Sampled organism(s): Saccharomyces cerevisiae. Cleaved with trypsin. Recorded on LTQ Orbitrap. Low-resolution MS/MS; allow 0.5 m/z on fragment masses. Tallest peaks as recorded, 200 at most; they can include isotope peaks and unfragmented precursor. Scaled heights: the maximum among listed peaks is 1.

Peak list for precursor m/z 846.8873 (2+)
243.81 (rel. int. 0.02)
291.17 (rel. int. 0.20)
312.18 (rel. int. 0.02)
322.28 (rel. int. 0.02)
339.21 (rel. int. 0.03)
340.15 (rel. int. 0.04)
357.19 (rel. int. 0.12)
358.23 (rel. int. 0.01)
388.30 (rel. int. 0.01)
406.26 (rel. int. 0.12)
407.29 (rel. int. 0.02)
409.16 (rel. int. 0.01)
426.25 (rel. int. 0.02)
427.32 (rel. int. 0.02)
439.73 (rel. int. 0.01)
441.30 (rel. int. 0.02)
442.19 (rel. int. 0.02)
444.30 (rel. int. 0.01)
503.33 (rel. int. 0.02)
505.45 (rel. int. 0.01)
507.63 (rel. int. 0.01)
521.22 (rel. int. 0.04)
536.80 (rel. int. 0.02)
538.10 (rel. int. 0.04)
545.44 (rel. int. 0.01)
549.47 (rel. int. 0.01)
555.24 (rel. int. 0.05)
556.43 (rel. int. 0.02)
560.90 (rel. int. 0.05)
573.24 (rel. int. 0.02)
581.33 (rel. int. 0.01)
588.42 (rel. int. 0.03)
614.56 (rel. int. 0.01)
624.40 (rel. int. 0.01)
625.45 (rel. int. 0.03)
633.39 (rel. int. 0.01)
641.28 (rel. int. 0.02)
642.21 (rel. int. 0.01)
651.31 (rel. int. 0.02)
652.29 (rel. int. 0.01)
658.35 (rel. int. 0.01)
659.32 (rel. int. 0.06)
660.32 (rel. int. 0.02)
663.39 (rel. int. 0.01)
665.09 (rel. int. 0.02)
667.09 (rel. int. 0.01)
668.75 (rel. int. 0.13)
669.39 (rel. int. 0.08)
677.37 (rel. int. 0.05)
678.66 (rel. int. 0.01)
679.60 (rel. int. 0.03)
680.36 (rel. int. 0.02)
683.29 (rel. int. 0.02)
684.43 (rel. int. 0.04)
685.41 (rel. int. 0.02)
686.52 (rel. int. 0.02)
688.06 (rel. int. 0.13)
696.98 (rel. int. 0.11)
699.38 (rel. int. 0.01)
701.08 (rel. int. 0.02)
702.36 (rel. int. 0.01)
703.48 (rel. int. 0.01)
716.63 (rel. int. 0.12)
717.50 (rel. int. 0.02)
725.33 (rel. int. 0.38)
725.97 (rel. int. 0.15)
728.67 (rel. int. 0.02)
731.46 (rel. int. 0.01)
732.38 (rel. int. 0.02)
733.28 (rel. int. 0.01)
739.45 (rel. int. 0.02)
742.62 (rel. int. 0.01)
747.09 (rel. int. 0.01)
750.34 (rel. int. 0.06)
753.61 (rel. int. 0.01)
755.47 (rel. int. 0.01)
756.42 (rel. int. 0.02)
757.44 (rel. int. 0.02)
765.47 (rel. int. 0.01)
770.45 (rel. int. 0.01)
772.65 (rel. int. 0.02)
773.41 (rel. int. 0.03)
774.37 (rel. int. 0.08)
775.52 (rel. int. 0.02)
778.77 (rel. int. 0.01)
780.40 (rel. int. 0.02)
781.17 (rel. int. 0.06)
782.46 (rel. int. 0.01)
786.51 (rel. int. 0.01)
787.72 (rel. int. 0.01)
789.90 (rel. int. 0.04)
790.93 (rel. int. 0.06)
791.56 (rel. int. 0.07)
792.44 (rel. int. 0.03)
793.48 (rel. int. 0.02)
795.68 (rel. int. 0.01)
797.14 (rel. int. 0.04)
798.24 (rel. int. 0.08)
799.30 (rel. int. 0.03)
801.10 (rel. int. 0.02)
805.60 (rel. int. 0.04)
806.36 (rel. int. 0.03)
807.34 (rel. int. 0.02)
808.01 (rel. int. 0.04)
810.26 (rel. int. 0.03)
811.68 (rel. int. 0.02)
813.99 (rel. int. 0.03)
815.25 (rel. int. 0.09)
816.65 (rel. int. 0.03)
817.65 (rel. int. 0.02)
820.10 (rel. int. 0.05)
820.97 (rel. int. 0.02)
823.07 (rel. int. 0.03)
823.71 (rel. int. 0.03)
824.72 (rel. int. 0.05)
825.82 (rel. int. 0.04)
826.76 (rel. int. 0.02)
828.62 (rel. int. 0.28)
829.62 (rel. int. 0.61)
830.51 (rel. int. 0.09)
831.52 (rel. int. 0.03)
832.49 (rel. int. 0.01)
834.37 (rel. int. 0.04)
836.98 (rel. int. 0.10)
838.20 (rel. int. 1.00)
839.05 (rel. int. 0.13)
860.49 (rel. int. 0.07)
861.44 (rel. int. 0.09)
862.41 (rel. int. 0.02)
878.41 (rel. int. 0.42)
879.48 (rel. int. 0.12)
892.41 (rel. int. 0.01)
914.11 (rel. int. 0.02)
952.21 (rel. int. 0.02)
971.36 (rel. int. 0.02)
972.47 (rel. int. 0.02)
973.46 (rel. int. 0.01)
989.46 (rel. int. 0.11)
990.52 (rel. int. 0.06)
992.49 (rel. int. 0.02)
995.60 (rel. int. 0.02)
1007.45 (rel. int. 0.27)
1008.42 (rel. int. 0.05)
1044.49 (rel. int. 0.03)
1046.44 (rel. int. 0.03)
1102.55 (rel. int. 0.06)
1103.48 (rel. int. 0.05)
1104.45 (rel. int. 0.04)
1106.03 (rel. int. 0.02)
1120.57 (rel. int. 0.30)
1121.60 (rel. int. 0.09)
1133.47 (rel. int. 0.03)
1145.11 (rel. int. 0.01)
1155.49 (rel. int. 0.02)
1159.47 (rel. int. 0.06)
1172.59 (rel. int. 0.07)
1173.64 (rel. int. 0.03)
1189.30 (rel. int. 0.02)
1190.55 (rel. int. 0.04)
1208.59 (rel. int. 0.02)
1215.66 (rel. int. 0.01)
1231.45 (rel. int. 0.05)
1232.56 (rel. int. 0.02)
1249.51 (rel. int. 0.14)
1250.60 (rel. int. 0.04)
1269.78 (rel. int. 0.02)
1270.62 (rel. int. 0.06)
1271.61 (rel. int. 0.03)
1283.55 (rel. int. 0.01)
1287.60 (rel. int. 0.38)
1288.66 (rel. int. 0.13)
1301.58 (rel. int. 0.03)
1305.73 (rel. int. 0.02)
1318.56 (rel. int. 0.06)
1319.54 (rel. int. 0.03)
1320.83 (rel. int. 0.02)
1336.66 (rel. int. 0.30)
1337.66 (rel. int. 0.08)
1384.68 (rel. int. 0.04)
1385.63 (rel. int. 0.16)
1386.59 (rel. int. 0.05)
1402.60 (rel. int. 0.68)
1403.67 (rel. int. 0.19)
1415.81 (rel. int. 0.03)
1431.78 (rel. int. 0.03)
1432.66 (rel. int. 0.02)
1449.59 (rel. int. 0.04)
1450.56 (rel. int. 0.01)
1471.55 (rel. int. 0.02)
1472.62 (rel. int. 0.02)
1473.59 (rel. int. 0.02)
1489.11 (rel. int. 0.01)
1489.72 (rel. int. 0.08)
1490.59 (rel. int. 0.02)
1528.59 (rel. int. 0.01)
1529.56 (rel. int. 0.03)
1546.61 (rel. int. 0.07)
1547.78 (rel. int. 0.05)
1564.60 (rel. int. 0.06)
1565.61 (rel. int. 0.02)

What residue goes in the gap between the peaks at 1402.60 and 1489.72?
The gap amounts to 87.12; the matching residue is serine (S) at residue mass 87.03.

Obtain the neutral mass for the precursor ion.
Multiplying (m/z − 1.00728) by 2 gives a neutral mass of 1691.760 Da.

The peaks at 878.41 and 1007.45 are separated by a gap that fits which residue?
The spacing of 129.04 matches glutamate (E), whose residue mass is 129.04.

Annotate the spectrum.
y3 291.17, b3-H2O 339.21, b3-NH3 340.15, b3 357.19, b3 isotope 358.23, y4 406.26, y4 isotope 407.29, b4-H2O 426.25, y5 521.22, b5-H2O 555.24, y6-H2O 659.32, y12^2+ 668.75, b6-NH3 669.39, y6 677.37, y13^2+ 725.33, y7-H2O 773.41, y7-NH3 774.37, y7-NH3 isotope 775.52, b7 815.25, parent-H2O^2+ 838.20, y8-H2O 860.49, y8-NH3 861.44, y8-NH3 isotope 862.41, y8 878.41, y8 isotope 879.48, y9-H2O 989.46, y9 1007.45, y9 isotope 1008.42, y10-H2O 1102.55, y10 1120.57, y10 isotope 1121.60, b10 1172.59, b10 isotope 1173.64, y11 1249.51, y11 isotope 1250.60, b11-NH3 1270.62, b11-NH3 isotope 1271.61, b11 1287.60, b11 isotope 1288.66, y12-H2O 1318.56, y12 1336.66, y12 isotope 1337.66, b12-H2O 1384.68, b12-NH3 1385.63, b12-NH3 isotope 1386.59, b12 1402.60, b12 isotope 1403.67, y13-H2O 1431.78, b13 1489.72, b13 isotope 1490.59, b14-NH3 1529.56, b14 1546.61, b14 isotope 1547.78

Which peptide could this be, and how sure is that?
NELSELESNRDDSGK (prob. 0.99)